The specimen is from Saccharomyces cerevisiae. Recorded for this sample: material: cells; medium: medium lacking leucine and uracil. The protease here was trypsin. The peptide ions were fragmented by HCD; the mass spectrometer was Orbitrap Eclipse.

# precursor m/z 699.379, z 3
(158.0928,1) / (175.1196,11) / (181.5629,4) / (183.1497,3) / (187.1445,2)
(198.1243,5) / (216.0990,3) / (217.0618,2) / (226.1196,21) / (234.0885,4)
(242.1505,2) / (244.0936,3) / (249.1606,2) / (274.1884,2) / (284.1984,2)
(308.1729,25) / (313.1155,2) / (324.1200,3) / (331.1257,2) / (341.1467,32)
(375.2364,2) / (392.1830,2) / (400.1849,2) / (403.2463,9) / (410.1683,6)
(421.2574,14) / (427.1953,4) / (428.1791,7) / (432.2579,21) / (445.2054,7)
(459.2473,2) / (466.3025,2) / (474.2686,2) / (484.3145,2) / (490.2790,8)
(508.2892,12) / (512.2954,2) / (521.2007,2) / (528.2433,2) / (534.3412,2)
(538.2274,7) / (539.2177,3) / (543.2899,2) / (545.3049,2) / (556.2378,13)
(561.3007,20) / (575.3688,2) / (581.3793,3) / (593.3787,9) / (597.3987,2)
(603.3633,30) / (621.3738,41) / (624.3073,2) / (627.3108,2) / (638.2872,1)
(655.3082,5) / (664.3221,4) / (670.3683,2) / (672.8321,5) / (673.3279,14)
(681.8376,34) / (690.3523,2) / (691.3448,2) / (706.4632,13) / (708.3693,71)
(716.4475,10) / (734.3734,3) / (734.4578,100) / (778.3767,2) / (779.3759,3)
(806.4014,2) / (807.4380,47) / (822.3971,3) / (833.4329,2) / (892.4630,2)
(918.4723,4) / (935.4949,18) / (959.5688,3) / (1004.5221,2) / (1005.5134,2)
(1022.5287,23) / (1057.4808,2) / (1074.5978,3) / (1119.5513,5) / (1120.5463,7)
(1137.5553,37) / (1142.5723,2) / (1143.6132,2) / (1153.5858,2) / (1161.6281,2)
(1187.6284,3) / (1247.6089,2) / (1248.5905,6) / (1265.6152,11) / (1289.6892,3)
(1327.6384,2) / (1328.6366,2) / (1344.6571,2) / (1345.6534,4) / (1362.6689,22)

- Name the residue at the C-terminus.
  The residue is arginine (R).

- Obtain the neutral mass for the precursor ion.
  Taking the proton mass 1.00728 off the m/z and then multiplying by 3 gives 2095.115 Da.

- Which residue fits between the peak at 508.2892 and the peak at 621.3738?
  Subtraction gives 113.0846, which matches the residue mass of leucine or isoleucine (L/I) (113.0841).

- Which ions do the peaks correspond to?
  175.12 -> y1 +R | 274.19 -> y2 +V | 375.24 -> y3 +T | 432.26 -> y4 +G | 561.30 -> y5 +E | 708.37 -> y6 +F | 807.44 -> y7 +V | 935.49 -> y8 +Q | 1022.53 -> y9 +S | 1137.56 -> y10 +D | 1265.62 -> y11 +Q | 1362.67 -> y12 +P | 681.84 -> y12(2+) | 308.17 -> b2 +HK[Acetyl] | 421.26 -> b3 +L | 508.29 -> b4 +S | 621.37 -> b5 +I | 734.46 -> b6 +I | 959.57 -> b8 +PQ | 1074.60 -> b9 +D | 1161.63 -> b10 +S | 1289.69 -> b11 +Q | 158.09 -> y1-17 | 543.29 -> y5-18 | 690.35 -> y6-18 | 691.34 -> y6-17 | 918.47 -> y8-17 | 459.25 -> y8-18(2+) | 1004.52 -> y9-18 | 1119.55 -> y10-18 | 1247.61 -> y11-18 | 1248.59 -> y11-17 | 624.31 -> y11-18(2+) | 1344.66 -> y12-18 | 1345.65 -> y12-17 | 672.83 -> y12-18(2+) | 673.33 -> y12-17(2+) | 403.25 -> b3-18 | 490.28 -> b4-18 | 603.36 -> b5-18 | 716.45 -> b6-18 | 1143.61 -> b10-18 | 593.38 -> a5 | 706.46 -> a6 | 198.12 -> int PQ-28 | 216.10 -> int SQ | 226.12 -> int PQ | 244.09 -> int QD | 284.20 -> int K[Acetyl]L | 313.12 -> int QDS-18 | 331.13 -> int QDS | 341.15 -> int PQD | 428.18 -> int PQDS | 484.31 -> int K[Acetyl]LSI | 556.24 -> int PQDSQ | 655.31 -> int PQDSQV

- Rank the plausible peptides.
  HK[Acetyl]LSIIPQDSQVFEGTVR 0.99

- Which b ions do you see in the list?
  b2, b3, b4, b5, b6, b8, b9, b10 and b11.

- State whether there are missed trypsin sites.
  No site was missed.

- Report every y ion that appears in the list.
  y1, y2, y3, y4, y5, y6, y7, y8, y9, y10, y11 and y12.

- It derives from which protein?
  Metal resistance protein YCF1 (YCF1, P39109), residues 1347 to 1364.